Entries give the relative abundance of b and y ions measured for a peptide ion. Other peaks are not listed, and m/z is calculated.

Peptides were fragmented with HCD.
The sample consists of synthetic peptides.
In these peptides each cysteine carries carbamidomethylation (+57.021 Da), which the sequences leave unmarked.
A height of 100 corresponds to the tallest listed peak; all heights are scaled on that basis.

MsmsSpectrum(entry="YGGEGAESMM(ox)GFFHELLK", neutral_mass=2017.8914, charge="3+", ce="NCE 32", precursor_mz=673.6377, mz_values=np.array([147.113, 221.092, 260.197, 278.114, 373.281, 407.156, 495.774, 502.324, 569.292, 634.812, 639.382, 678.328, 742.849, 751.289, 778.368, 786.451, 806.879, 899.911, 928.421, 933.519, 990.541, 1137.576, 1268.617, 1355.649, 1484.691]), intensity_values=np.array([57, 100, 41, 50, 26, 19, 7, 29, 18, 14, 35, 26, 24, 6, 13, 39, 60, 29, 57, 12, 75, 35, 12, 22, 9]), annotation=["y1+", "b2+", "y2+", "b3+", "y3+", "b4+", "y8++", "y4+", "y9++", "y10++", "y5+", "y11++", "y12++", "b8+", "y13++", "y6+", "y14++", "y16++", "y17++", "y7+", "y8+", "y9+", "y10+", "y11+", "y12+"])

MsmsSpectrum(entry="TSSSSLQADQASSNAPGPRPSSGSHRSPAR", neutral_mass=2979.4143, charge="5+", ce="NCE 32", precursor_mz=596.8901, mz_values=np.array([172.108, 175.119, 189.087, 276.119, 362.204, 363.151, 430.241, 434.231, 450.183, 477.747, 483.587, 515.938, 539.617, 563.267, 569.789, 577.631, 606.642, 635.653, 659.332, 691.326, 702.018, 740.360, 762.363, 764.039, 773.403, 806.725, 808.922, 877.390, 902.441, 909.459, 952.975, 1005.448]), intensity_values=np.array([2, 4, 6, 1, 1, 1, 2, 1, 2, 1, 1, 16, 6, 4, 2, 13, 26, 100, 64, 6, 25, 19, 2, 17, 3, 3, 1, 3, 1, 1, 1, 1]), annotation=["y3++", "y1+", "b2+", "b3+", "y6++", "b4+", "y4+", "y8++", "b5+", "y9++", "y14+++", "y15+++", "y16+++", "b6+", "y11++", "y17+++", "y18+++", "y19+++", "y20+++", "b7+", "y21+++", "y22+++", "b8+", "y23+++", "y15++", "y24+++", "y16++", "b9+", "y27+++", "y18++", "y19++", "b10+"])

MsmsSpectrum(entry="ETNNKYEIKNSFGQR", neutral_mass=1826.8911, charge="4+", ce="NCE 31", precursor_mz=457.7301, mz_values=np.array([175.119, 180.603, 254.137, 297.653, 303.178, 360.193, 360.199, 418.722, 475.264, 495.260, 507.267, 533.274, 539.786, 566.957, 594.299, 621.317, 685.365, 708.342, 742.386, 836.437]), intensity_values=np.array([28, 1, 1, 1, 9, 100, 100, 15, 14, 5, 12, 8, 8, 5, 16, 13, 4, 24, 3, 5]), annotation=["y1+", "y3++", "y4++", "y5++", "y2+", "y9+++", "y3+", "y7++", "y8++", "y12+++", "y4+", "y13+++", "y9++", "y14+++", "y5+", "y10++", "y11++", "y6+", "y12++", "y7+"])

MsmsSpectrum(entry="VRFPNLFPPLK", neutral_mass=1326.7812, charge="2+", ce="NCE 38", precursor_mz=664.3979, mz_values=np.array([147.113, 256.177, 260.197, 307.674, 357.250, 364.216, 403.245, 437.750, 454.302, 463.279, 486.277, 500.298, 601.371, 614.341, 727.425, 828.498, 874.493, 925.551, 971.546, 1072.619, 1181.683]), intensity_values=np.array([20, 9, 7, 5, 35, 11, 9, 6, 87, 1, 3, 1, 3, 30, 68, 1, 100, 2, 2, 1, 4]), annotation=["y1+", "b2+", "y2+", "b5++", "y3+", "b6++", "b3+", "b7++", "y4+", "y8++", "b8++", "b4+", "y5+", "b5+", "b6+", "y7+", "b7+", "y8+", "b8+", "y9+", "b10+"])

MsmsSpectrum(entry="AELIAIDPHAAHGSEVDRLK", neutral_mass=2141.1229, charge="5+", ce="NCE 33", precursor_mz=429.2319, mz_values=np.array([147.113, 201.087, 260.197, 314.171, 315.700, 416.298, 440.565, 452.248, 472.916, 511.259, 520.778, 531.325, 556.296, 572.632, 591.815, 630.393, 660.344, 708.871, 759.436, 766.384, 822.926, 846.468, 858.445, 903.489, 1040.548, 1111.585, 1182.623]), intensity_values=np.array([28, 88, 7, 26, 5, 19, 57, 12, 89, 11, 29, 25, 7, 6, 39, 22, 50, 100, 14, 20, 6, 10, 6, 35, 13, 15, 11]), annotation=["y1+", "b2+", "y2+", "b3+", "y5++", "y3+", "y12+++", "y8++", "y13+++", "y14+++", "y9++", "y4+", "y10++", "y16+++", "y11++", "y5+", "y12++", "y13++", "y6+", "y14++", "y15++", "y7+", "y16++", "y8+", "y9+", "y10+", "y11+"])

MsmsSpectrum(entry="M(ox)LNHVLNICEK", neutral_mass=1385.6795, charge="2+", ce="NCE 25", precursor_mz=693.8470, mz_values=np.array([147.113, 261.127, 276.155, 375.170, 419.716, 436.186, 476.258, 506.766, 512.229, 549.270, 556.273, 563.787, 611.297, 620.329, 663.313, 724.381, 776.397, 838.424, 875.466, 951.508, 1012.524, 1111.539, 1126.567, 1240.581]), intensity_values=np.array([35, 37, 33, 22, 8, 81, 8, 15, 38, 25, 4, 64, 65, 10, 48, 38, 100, 37, 58, 54, 45, 22, 35, 28]), annotation=["y1+", "b2+", "y2+", "b3+", "b7++", "y3+", "b8++", "y8++", "b4+", "y4+", "b9++", "y9++", "b5+", "y10++", "y5+", "b6+", "y6+", "b7+", "y7+", "b8+", "y8+", "b9+", "y9+", "b10+"])

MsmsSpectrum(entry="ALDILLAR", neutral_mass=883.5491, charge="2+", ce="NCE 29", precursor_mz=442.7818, mz_values=np.array([175.119, 185.128, 236.666, 246.156, 293.208, 300.155, 359.240, 407.263, 413.239, 472.324, 526.324, 585.408, 639.408, 700.435, 813.519]), intensity_values=np.array([7, 23, 1, 6, 1, 25, 16, 1, 4, 39, 2, 27, 1, 100, 3]), annotation=["y1+", "b2+", "y4++", "y2+", "y5++", "b3+", "y3+", "y7++", "b4+", "y4+", "b5+", "y5+", "b6+", "y6+", "y7+"])

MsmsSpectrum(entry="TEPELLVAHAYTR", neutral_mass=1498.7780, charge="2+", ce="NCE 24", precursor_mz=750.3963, mz_values=np.array([175.119, 231.098, 276.167, 439.230, 457.193, 510.267, 522.303, 570.277, 635.351, 647.326, 683.361, 699.872, 718.363, 782.429, 817.432, 853.467, 930.516, 990.525, 1043.600, 1061.563, 1172.642, 1269.695]), intensity_values=np.array([2, 5, 1, 2, 1, 3, 2, 4, 100, 8, 3, 1, 13, 3, 12, 1, 9, 1, 3, 1, 1, 7]), annotation=["y1+", "b2+", "y2+", "y3+", "b4+", "y4+", "y9++", "b5+", "y11++", "y5+", "b6+", "y12++", "y6+", "b7+", "y7+", "b8+", "y8+", "b9+", "y9+", "b10+", "y10+", "y11+"])

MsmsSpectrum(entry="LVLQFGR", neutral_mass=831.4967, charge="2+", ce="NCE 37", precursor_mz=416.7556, mz_values=np.array([175.119, 213.160, 232.140, 379.209, 507.267, 620.352, 719.420]), intensity_values=np.array([28, 25, 8, 24, 30, 100, 15]), annotation=["y1+", "b2+", "y2+", "y3+", "y4+", "y5+", "y6+"])

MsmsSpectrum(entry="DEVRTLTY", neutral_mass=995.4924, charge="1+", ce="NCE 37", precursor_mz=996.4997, mz_values=np.array([182.081, 245.077, 283.129, 344.145, 500.246, 601.294, 653.362, 714.378, 752.430, 815.426, 881.473]), intensity_values=np.array([9, 100, 19, 24, 35, 8, 7, 6, 66, 10, 41]), annotation=["y1+", "b2+", "y2+", "b3+", "b4+", "b5+", "y5+", "b6+", "y6+", "b7+", "y7+"])

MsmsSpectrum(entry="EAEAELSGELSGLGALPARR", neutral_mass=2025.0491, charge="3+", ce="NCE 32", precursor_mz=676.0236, mz_values=np.array([175.119, 201.087, 330.130, 370.730, 401.167, 427.272, 455.783, 499.299, 499.310, 530.209, 555.841, 620.362, 643.293, 648.873, 692.389, 748.931, 813.452, 848.971, 913.492, 949.010]), intensity_values=np.array([5, 29, 12, 1, 3, 1, 2, 7, 7, 3, 12, 7, 1, 43, 100, 86, 49, 44, 22, 2]), annotation=["y1+", "b2+", "b3+", "y7++", "b4+", "y8++", "y9++", "y10++", "y4+", "b5+", "y11++", "y12++", "b6+", "y13++", "y14++", "y15++", "y16++", "y17++", "y18++", "y19++"])

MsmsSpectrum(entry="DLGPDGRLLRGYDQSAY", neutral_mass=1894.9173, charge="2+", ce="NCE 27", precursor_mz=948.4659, mz_values=np.array([182.081, 229.118, 253.118, 286.140, 340.150, 468.209, 498.219, 547.309, 657.352, 671.349, 699.860, 711.342, 714.865, 757.373, 778.894, 803.321, 805.900, 822.410, 834.410, 857.929, 890.952, 937.510, 959.422, 1072.506, 1093.611, 1185.590]), intensity_values=np.array([1, 1, 1, 1, 1, 2, 1, 2, 7, 1, 63, 1, 76, 1, 3, 1, 2, 2, 4, 5, 100, 1, 1, 1, 1, 1]), annotation=["y1+", "b2+", "y2+", "b3+", "y3+", "y4+", "b5+", "b10++", "b12++", "y11++", "y12++", "b7+", "b13++", "y13++", "b14++", "y7+", "y14++", "b15++", "y15++", "b16++", "y16++", "b9+", "y8+", "y9+", "b10+", "y10+"])

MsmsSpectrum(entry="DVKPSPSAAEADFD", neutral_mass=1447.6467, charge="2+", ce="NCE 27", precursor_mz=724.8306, mz_values=np.array([134.045, 215.103, 281.113, 343.198, 356.187, 391.706, 396.140, 427.224, 440.250, 467.177, 491.746, 527.282, 584.778, 596.220, 617.783, 624.335, 658.312, 667.257, 711.367, 738.294, 782.404, 853.441, 922.379, 982.484, 1009.411, 1053.521, 1106.464, 1168.548, 1234.559, 1315.616]), intensity_values=np.array([4, 16, 100, 11, 1, 7, 14, 20, 1, 10, 28, 24, 17, 6, 3, 1, 7, 4, 13, 1, 27, 28, 9, 27, 1, 24, 21, 86, 8, 1]), annotation=["y1+", "b2+", "y2+", "b3+", "b7++", "b8++", "y3+", "b9++", "b4+", "y4+", "b10++", "b5+", "b12++", "y5+", "y12++", "b6+", "b13++", "y6+", "b7+", "y7+", "b8+", "b9+", "y9+", "b10+", "y10+", "b11+", "y11+", "b12+", "y12+", "b13+"])

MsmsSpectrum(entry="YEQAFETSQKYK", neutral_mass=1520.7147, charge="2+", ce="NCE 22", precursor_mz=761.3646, mz_values=np.array([147.113, 293.113, 310.176, 421.172, 438.271, 492.209, 551.282, 566.330, 615.312, 639.277, 653.362, 679.833, 688.312, 754.409, 768.320, 869.368, 883.452, 956.400, 1030.520, 1084.458, 1101.557, 1212.553, 1229.616, 1375.616]), intensity_values=np.array([15, 28, 24, 39, 10, 29, 1, 5, 100, 14, 14, 20, 3, 33, 12, 5, 37, 2, 45, 4, 33, 9, 16, 12]), annotation=["y1+", "b2+", "y2+", "b3+", "y3+", "b4+", "y9++", "y4+", "y10++", "b5+", "y5+", "y11++", "b11++", "y6+", "b6+", "b7+", "y7+", "b8+", "y8+", "b9+", "y9+", "b10+", "y10+", "b11+"])